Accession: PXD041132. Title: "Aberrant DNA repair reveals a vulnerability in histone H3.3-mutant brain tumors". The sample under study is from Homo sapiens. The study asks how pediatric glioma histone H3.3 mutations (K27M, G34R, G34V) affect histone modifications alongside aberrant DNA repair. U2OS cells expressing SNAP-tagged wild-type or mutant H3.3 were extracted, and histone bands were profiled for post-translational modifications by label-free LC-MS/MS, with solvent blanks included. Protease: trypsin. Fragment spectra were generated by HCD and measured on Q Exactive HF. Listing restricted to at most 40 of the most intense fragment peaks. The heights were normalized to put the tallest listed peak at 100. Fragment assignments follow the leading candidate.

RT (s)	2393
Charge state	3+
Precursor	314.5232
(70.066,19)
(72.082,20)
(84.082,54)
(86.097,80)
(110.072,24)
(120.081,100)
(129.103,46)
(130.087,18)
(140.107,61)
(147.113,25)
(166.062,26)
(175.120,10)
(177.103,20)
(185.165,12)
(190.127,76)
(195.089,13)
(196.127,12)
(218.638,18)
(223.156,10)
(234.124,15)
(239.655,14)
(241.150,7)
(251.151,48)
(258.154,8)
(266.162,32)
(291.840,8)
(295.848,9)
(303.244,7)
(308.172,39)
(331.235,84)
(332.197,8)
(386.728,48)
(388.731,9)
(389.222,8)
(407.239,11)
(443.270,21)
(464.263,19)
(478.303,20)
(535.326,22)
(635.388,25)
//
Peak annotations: y1 +K at 147.113; y2 +K[Propionyl] at 331.235; y3 +F at 478.303; y3++ at 239.655; y4 +G at 535.326; b2 +IH at 251.151; b3 +G at 308.172; b4 +V at 407.239; b5 +G at 464.263; y1-H2O at 129.103; y1-NH3 at 130.087; b7-H2O++ at 389.222; a2 at 223.156; HG internal at 195.089; FK[Propionyl] internal at 332.197; Imm-V at 72.082; Imm-K-NH3 at 84.082; Imm-L/I at 86.097; Imm-H at 110.072; Imm-F at 120.081
Candidates:
* IHGVGFK[Propionyl]K, probability 0.90
Mods: propionylation on K7 | Elemental formula: C45H72N12O10 | Organism: Homo sapiens | Measured neutral mass: 940.548 Da